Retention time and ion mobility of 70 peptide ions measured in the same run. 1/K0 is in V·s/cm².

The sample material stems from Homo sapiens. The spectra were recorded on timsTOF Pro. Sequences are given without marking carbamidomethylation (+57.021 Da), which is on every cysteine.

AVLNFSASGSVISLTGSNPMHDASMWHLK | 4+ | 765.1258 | 86.1 min | 1.036
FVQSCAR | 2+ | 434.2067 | 12.9 min | 0.789
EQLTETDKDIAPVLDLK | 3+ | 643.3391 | 64.2 min | 0.885
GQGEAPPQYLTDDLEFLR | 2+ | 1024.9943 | 85.8 min | 1.197
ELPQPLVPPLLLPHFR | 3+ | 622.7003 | 94.7 min | 0.952
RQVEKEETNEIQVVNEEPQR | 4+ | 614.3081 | 32.9 min | 0.870
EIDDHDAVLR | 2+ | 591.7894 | 30.7 min | 0.901
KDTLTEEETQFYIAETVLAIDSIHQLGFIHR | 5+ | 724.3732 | 106.0 min | 0.930
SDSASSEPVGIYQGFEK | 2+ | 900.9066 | 55.0 min | 1.079
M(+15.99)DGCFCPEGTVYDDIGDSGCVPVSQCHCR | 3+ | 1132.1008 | 61.5 min | 1.074
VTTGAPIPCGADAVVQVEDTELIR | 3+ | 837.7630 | 81.5 min | 1.082
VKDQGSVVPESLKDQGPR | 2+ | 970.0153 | 61.2 min | 1.155
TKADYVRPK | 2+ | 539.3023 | 0.9 min | 0.859
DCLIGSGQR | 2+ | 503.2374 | 27.8 min | 0.828
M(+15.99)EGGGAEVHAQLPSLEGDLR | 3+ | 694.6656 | 56.5 min | 0.885
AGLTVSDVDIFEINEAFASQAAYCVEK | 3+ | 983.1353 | 102.3 min | 1.158
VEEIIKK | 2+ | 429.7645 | 17.3 min | 0.778
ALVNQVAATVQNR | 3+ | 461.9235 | 48.8 min | 0.775
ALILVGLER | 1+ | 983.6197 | 64.8 min | 1.226
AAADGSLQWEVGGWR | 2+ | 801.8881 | 66.7 min | 1.030
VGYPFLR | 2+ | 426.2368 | 52.2 min | 0.791
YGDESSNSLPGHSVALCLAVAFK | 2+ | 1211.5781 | 76.3 min | 1.292
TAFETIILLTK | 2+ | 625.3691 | 81.6 min | 0.955
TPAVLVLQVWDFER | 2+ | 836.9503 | 98.2 min | 1.079
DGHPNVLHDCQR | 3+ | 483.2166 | 17.5 min | 0.808
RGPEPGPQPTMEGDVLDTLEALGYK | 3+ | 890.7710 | 92.5 min | 0.980
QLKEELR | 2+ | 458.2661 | 16.1 min | 0.839
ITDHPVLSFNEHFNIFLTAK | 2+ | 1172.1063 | 79.3 min | 1.317
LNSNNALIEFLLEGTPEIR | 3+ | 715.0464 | 105.0 min | 0.972
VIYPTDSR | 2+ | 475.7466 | 27.5 min | 0.841
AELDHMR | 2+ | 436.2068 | 15.0 min | 0.798
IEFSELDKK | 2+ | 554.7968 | 36.8 min | 0.895
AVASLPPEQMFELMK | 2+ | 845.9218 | 85.4 min | 1.077
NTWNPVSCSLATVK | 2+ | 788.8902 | 61.0 min | 1.058
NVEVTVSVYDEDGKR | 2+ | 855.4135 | 41.7 min | 1.109
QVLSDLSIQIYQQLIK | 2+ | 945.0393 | 98.8 min | 1.157
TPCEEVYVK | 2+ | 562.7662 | 30.6 min | 0.889
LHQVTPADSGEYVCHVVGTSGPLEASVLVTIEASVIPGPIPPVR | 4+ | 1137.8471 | 104.4 min | 1.042
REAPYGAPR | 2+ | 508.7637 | 15.3 min | 0.852
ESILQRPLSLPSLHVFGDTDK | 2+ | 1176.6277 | 78.9 min | 1.311
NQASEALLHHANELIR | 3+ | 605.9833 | 49.7 min | 0.874
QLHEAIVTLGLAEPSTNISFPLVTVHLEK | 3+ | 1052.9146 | 93.3 min | 1.102
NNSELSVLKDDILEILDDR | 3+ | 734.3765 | 103.5 min | 0.907
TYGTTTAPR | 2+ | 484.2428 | 18.0 min | 0.840
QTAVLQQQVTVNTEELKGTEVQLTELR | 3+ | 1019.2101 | 75.3 min | 1.097
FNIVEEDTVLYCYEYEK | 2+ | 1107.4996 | 98.5 min | 1.244
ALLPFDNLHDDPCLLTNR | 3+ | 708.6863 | 77.7 min | 0.932
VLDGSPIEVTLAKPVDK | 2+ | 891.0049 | 59.9 min | 1.203
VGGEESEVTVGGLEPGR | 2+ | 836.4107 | 47.7 min | 1.033
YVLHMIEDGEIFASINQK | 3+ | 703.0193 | 78.5 min | 0.980
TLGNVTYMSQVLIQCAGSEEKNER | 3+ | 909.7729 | 73.3 min | 1.125
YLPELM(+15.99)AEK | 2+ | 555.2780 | 43.3 min | 0.935
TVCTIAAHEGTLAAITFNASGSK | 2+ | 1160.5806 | 62.4 min | 1.335
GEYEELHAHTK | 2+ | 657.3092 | 17.2 min | 0.955
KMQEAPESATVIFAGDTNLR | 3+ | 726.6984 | 59.0 min | 1.020
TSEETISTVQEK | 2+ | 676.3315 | 27.2 min | 0.963
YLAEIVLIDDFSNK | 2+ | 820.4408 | 89.0 min | 1.082
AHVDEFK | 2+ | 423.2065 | 10.4 min | 0.797
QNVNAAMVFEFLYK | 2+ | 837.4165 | 94.6 min | 1.083
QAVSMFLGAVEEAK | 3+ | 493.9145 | 71.1 min | 0.833
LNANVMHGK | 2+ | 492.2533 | 18.2 min | 0.856
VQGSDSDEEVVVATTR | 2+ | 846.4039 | 38.8 min | 1.069
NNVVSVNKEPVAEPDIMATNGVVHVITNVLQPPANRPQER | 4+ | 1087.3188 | 85.6 min | 1.219
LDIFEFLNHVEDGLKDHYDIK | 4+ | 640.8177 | 101.8 min | 0.875
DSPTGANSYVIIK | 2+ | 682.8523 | 50.3 min | 0.970
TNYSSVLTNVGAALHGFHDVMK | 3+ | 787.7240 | 80.7 min | 1.020
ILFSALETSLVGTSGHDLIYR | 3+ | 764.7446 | 89.4 min | 1.056
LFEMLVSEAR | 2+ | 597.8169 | 68.7 min | 0.933
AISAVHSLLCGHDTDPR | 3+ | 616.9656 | 41.8 min | 0.892
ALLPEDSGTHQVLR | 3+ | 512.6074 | 43.5 min | 0.839